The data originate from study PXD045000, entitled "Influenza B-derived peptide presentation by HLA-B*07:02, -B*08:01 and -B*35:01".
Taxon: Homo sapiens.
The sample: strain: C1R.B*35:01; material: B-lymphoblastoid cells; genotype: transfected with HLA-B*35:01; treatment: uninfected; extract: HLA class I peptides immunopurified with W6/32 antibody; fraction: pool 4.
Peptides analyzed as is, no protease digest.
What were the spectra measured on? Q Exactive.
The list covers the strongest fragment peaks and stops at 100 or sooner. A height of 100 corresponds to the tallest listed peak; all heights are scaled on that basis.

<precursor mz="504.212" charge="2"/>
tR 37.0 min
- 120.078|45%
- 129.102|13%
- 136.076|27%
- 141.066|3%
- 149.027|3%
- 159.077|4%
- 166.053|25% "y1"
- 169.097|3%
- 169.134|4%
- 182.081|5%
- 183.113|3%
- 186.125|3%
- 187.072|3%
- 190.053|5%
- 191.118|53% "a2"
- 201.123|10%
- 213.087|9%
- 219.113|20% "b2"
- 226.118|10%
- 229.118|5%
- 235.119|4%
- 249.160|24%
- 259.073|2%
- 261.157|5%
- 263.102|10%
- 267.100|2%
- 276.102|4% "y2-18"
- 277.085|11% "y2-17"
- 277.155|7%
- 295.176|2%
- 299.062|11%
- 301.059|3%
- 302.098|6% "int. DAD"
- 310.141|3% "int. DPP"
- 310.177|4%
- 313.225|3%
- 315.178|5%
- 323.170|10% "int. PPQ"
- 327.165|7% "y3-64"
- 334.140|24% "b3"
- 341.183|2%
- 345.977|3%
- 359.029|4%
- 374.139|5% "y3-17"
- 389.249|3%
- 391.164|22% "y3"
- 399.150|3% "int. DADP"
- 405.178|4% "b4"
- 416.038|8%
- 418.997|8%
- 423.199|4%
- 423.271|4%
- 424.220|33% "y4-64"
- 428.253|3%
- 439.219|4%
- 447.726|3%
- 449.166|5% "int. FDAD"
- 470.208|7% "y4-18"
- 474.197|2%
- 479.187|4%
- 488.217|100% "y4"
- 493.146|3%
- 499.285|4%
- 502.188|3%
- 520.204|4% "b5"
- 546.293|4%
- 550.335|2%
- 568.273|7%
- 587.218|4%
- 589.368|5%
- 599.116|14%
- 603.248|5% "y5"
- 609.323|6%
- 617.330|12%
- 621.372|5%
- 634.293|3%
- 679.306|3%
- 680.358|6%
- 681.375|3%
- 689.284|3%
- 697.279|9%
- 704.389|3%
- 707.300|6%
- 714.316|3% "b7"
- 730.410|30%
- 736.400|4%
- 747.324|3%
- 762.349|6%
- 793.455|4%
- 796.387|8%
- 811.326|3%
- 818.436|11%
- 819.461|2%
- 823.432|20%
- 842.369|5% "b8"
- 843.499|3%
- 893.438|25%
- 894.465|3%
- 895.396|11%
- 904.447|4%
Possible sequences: {"AFDADPPQM[Oxidation]": "very high"}
Chemical formula: C43H62N10O16S | Matched intensity: 40% | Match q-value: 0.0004 | Protein: EP300-interacting inhibitor of differentiation 2B (EID2B, Q96D98) | Organism: Homo sapiens | Order not fixed by the main ion series: A1-F2